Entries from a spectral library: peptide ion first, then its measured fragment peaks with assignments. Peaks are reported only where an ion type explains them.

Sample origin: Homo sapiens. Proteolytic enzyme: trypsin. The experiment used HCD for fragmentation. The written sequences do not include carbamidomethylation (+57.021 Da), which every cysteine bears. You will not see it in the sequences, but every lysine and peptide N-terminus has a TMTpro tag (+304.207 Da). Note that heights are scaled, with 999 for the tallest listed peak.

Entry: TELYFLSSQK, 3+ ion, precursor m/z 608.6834
120.080 999 F immonium
136.075 551 Y immonium
147.076 31 internal-SS-CO
157.060 19 internal-SS-H2O
173.128 20 internal-LS-CO
175.071 23 internal-SS
183.113 24 internal-LS-H2O
201.122 29 internal-LS
216.097 25 internal-SQ
233.164 50 internal-FL-CO
261.159 21 internal-FL
281.679 42 y(2)-NH3 2+
290.194 12 y(2) 2+
305.215 87 cleaved tag
325.198 19 y(3)-NH3 2+
330.179 36 internal-FLS-H2O
348.189 11 internal-FLS
406.263 49 b(1)
451.321 381 y(1)
535.305 257 b(2)
561.368 14 y(2)-H2O
562.352 86 y(2)-NH3
579.378 108 y(2)
620.395 64 a(3)
630.374 14 b(3)-H2O
648.389 620 b(3)
666.409 148 y(3)
735.434 23 y(4)-H2O
736.420 29 y(4)-NH3
753.442 215 y(4)
783.456 95 a(4)
793.439 14 b(4)-H2O
811.451 607 b(4)
866.528 29 y(5)
867.531 30 y(5) 13C
930.525 55 a(5)
931.527 63 a(5) 13C
958.520 175 b(5)
959.523 212 b(5) 13C
1071.601 15 b(6)
P(correct): 99%

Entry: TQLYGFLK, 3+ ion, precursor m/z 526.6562
120.081 942 F immonium
136.075 999 Y immonium
177.102 133 internal-GF-CO
193.097 17 internal-YG-CO
205.097 35 internal-GF
221.092 48 internal-YG
233.165 62 internal-FL-CO
249.159 19 internal-LY-CO
261.159 13 internal-FL
277.155 14 internal-LY
282.706 29 y(2) 2+
305.215 72 cleaved tag
368.159 17 internal-YGF
378.268 18 a(1)
406.264 171 b(1)
451.321 834 y(1)
506.326 61 a(2)
516.311 84 b(2)-H2O
534.321 771 b(2)
564.404 441 y(2)
619.410 178 a(3)
630.377 16 b(3)-NH3
647.405 668 b(3)
711.477 80 y(3)
768.493 186 y(4)
782.473 45 a(4)
810.467 126 b(4)
839.494 12 a(5)
867.489 338 b(5)
931.553 26 y(5)
986.563 39 a(6)
1014.554 40 b(6)
P(correct): 99%

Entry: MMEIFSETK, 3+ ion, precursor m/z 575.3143
120.081 999 F immonium
305.215 305 cleaved tag
436.256 160 b(1)
451.322 580 y(1)
552.367 262 y(2)
567.298 88 b(2)
663.406 74 y(3)-H2O
668.342 98 a(3)
681.405 66 y(3)
696.339 544 b(3)
750.435 86 y(4)-H2O
768.441 53 y(4)
809.422 166 b(4)
P(correct): 99%

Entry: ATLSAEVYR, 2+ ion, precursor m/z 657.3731
112.087 90 R-NH3 immonium
136.076 334 Y immonium
157.108 35 y(1)-H2O
158.092 219 y(1)-NH3
175.119 999 y(1)
288.119 101 internal-SAE
300.155 28 internal-AEV
305.216 99 cleaved tag
321.156 340 y(2)-NH3
338.183 164 y(2)
348.257 111 a(1)
376.252 258 b(1)
387.187 57 internal-SAEV
420.222 65 y(3)-NH3
437.250 528 y(3)
477.301 181 b(2)
562.388 41 a(3)
566.293 67 y(4)
572.372 37 b(3)-H2O
590.384 235 b(3)
637.328 87 y(5)
648.370 76 prec-H2O 2+
659.405 142 b(4)-H2O
677.416 257 b(4)
724.361 169 y(6)
730.442 80 b(5)-H2O
748.453 302 b(5)
837.444 166 y(7)
849.499 97 a(6)
877.496 753 b(6)
938.493 270 y(8)
948.573 33 a(7)
976.564 216 b(7)
P(correct): 99%

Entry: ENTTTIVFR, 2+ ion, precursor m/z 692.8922
112.087 118 R-NH3 immonium
120.081 207 F immonium
158.092 157 y(1)-NH3
175.119 999 y(1)
305.161 279 y(2)-NH3
305.216 153 cleaved tag
322.188 181 y(2)
404.229 90 y(3)-NH3
406.264 71 a(1)
421.254 136 y(3)
434.260 257 b(1)
534.336 106 y(4)
548.302 126 b(2)
635.387 91 y(5)
649.350 110 b(3)
684.380 99 prec-NH3 2+
750.397 105 b(4)
833.434 294 b(5)-H2O
837.481 112 y(7)
851.448 445 b(5)
934.500 105 y(8)-NH3
946.520 242 b(6)-H2O
951.522 437 y(8)
964.529 193 b(6)
1063.600 102 b(7)
P(correct): 99%